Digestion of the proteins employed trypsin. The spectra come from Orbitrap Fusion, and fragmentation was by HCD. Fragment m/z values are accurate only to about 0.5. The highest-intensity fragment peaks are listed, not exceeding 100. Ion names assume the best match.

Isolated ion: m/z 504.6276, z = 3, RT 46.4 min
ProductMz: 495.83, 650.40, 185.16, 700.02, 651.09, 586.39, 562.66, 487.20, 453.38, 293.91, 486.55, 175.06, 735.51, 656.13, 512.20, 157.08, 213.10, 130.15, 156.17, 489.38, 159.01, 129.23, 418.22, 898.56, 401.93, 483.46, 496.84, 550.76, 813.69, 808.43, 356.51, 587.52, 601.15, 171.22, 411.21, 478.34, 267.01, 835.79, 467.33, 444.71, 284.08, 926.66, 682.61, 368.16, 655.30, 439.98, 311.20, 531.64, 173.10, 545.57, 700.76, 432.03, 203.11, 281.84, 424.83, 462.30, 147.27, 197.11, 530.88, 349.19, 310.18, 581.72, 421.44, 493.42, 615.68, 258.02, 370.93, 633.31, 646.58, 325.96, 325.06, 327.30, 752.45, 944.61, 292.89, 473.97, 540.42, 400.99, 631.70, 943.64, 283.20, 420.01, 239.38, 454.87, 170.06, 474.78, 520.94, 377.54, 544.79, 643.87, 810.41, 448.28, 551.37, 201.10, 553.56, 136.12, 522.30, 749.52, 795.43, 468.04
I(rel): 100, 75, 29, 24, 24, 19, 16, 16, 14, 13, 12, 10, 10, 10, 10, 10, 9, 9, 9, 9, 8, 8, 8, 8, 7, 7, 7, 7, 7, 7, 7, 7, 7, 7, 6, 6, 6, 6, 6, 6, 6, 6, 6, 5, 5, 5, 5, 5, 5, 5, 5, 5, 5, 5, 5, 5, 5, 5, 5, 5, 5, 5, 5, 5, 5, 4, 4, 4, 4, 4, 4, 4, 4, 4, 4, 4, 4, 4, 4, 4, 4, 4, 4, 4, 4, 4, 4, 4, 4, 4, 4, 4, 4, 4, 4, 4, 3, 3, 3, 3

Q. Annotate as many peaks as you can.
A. y12++ = 650.40, a2+ = 185.16, y13++ = 700.02, y6+ = 586.39, y6++ = 293.91, y1+ = 175.06, b9++ = 512.20, y1-H2O+ = 157.08, b2+ = 213.10, y5+ = 489.38, y4+ = 418.22, y6+ isotope = 587.52

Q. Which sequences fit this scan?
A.
* LVAERPFLPAATAR - high

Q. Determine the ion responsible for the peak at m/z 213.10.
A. At m/z 213.10 the ion is b2+, which denotes the first 2 residues (LV), charge 1+.

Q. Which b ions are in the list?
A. b2 and b9.

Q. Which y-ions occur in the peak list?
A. y1, y4, y5, y6, y12 and y13.